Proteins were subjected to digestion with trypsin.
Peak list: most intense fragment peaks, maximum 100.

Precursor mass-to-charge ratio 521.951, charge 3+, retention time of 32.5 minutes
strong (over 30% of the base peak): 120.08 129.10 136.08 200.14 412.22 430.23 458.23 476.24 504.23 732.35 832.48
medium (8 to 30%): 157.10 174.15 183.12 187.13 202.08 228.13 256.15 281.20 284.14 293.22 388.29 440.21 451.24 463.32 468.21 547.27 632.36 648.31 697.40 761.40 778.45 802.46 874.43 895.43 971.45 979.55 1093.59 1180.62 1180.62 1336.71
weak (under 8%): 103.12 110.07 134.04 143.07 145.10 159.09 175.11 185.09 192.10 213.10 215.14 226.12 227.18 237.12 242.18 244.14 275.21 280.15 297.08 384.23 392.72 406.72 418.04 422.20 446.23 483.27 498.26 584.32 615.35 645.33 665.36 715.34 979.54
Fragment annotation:
y2 +KK: 275.21
y3 +L: 388.29
y5 +ED: 632.36
y7 +TV: 832.48
y8 +F: 979.55
y9 +N: 1093.59
y10 +S: 1180.62
y12 +GV: 1336.71
b2 +NI: 228.13
b4 +GV: 384.23
y1-H2O: 129.10
b7-NH3: 715.34
a2: 200.14
Imm-F: 120.08
What it could be:
1. NIGVSNFTVEDLKK (prob. 0.99)
Mods: none | Chemical formula: C69H114N18O23 | Intensity explained: 34% | Backbone bonds with an ion: 8 of 13 | Observed mass: 1562.831 Da | Residues whose order the peaks leave open: N1-I2, G3-V4, T8-V9, E10-D11